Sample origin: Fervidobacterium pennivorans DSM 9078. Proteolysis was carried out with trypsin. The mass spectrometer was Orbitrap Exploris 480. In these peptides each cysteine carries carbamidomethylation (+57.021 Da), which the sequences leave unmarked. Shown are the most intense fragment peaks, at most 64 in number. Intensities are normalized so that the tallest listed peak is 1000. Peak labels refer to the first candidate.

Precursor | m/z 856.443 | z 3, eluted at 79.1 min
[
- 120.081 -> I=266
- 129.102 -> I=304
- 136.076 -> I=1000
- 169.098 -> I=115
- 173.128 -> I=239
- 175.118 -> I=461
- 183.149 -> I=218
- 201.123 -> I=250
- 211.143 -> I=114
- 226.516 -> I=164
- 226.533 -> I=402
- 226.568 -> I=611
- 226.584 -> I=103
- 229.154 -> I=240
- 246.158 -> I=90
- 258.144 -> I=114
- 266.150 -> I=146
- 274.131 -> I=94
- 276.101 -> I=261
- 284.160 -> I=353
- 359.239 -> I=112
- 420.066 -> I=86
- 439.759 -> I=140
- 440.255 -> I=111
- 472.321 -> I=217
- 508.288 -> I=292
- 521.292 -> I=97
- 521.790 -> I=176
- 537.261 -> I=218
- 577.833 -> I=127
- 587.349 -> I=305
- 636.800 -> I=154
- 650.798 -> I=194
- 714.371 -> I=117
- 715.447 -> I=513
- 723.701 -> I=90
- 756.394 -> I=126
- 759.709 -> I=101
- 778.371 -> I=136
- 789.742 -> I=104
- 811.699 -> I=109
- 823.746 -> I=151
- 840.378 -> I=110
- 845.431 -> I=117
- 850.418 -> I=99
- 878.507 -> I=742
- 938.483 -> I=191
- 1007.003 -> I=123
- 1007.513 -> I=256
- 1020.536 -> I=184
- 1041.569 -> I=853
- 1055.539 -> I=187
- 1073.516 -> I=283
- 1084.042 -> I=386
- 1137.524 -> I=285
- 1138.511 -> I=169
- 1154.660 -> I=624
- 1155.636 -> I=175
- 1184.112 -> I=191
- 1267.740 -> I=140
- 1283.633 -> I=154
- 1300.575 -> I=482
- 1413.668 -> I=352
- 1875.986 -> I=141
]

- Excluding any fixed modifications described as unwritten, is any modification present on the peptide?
  No modification to report.

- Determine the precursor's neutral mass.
  Neutral mass = 3 × (m/z − 1.00728) = 2566.307 Da.

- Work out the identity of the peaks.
  175.12: y1 +R | 246.16: y2 +A | 359.24: y3 +L | 472.32: y4 +L | 587.35: y5 +D | 715.45: y6 +K | 878.51: y7 +Y | 439.76: y7(2+) | 1041.57: y8 +Y | 521.29: y8(2+) | 1154.66: y9 +L | 577.83: y9(2+) | 1267.74: y10 +L | 938.48: y15(2+) | 1007.00: y16(2+) +H | 1055.54: y17(2+) +P | 1084.04: y18(2+) +G | 1184.11: y20(2+) +TV | 789.74: y20(3+) | 201.12: b2 +VT | 1137.52: b11 | 1300.58: b12 +Y | 650.80: b12(2+) | 1413.67: b13 +L | 284.16: b3-H2O | 440.26: b5-H2O | 173.13: a2 | 258.14: internal TVG | 136.08: immonium Y | 1007.51: y16(2+) iso1

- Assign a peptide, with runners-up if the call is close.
  VTTVGPHSQDDYLLYYKDLLAR [99%]